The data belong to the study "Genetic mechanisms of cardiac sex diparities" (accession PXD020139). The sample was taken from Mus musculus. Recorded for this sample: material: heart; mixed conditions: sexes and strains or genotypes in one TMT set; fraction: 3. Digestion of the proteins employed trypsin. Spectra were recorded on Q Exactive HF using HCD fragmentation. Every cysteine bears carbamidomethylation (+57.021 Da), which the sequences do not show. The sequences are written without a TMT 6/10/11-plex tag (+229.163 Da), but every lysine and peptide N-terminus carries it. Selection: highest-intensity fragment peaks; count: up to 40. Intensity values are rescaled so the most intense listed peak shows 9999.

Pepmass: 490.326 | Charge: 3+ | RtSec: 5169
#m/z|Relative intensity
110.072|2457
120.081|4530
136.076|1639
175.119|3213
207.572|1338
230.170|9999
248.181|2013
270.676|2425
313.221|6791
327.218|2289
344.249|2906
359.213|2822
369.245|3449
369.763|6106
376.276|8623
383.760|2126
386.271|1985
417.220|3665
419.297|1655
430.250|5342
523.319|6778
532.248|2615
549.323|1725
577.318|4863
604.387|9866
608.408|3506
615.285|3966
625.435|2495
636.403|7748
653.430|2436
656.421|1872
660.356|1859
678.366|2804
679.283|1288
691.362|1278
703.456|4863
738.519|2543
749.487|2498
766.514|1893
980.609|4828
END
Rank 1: RPGIIVDLK (0.99)
Modifications: only the fixed ones; Molecular formula: C62[13C]8H123N15[15N]2O16; Monoisotopic mass: 1467.9543 Da; Intensity explained: 50%; Bonds covered: 7 of 8; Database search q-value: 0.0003; Protein match: Nebulette (Nebl, B7ZCI2); Position in protein: 834-842; Taxon: Mus musculus; Order not shown by the fragments: P2-G3
Peak assignments: 230.170 is whole tag; 604.387 is y3; 376.276 is y1; 636.403 is b4-NH3; 523.319 is b3-NH3; 703.456 is y4; 980.609 is b7; 738.519 is a5; 749.487 is b5-NH3; 625.435 is a4; 653.430 is b4; 270.676 is b3(2+); 327.218 is b4(2+); 383.760 is b5(2+); 386.271 is b1; 766.514 is b5
Another precursor seems to contribute: EAFTIM[Oxidation]DQNR, charge 3, m/z 490.58; its peaks: 175.119 is y1; 417.220 is y3; 430.250 is b2; 532.248 is y4; 577.318 is b3; 678.366 is b4; 679.283 is y5